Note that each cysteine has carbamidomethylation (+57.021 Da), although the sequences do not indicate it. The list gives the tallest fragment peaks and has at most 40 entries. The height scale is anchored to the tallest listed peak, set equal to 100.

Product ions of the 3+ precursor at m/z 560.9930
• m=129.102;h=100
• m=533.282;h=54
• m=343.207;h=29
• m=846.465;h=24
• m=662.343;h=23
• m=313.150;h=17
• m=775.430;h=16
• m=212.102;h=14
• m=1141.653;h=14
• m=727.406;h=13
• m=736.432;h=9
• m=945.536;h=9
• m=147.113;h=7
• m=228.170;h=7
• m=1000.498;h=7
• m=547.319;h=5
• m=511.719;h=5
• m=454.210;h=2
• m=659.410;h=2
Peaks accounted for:
y1 +K 147.113
y5 547.319
y6 +D 662.343
y7 +I 775.430
y8 +A 846.465
y9 +V 945.536
y11 +PV 1141.653
y14²⁺ +PNT 727.406
b2 +VK 228.170
b7 736.432
y1-H2O 129.102
internal-PNT 313.150
Likeliest peptide: VKPNTPVVAIDTNGKK
Confidence: secure
Also possible: none close
Modifications: none; Calculated mass: 1679.9570 Da; Mass error: +0.1 ppm; Matched intensity: 69%; Bond coverage: 8 of 15; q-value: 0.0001; Protein match: Large ribosomal subunit assembly factor BipA (typA, Q88CY5)

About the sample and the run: Species sampled: Pseudomonas putida KT2440. Recorded for this sample: strain: PaW85 (KT2440 isogenic); material: whole cells; genotype: truA deletion; medium: M9 glucose + casamino acids; time: mid-log phase. Protease used: trypsin. Analysis was carried out on LTQ Orbitrap XL.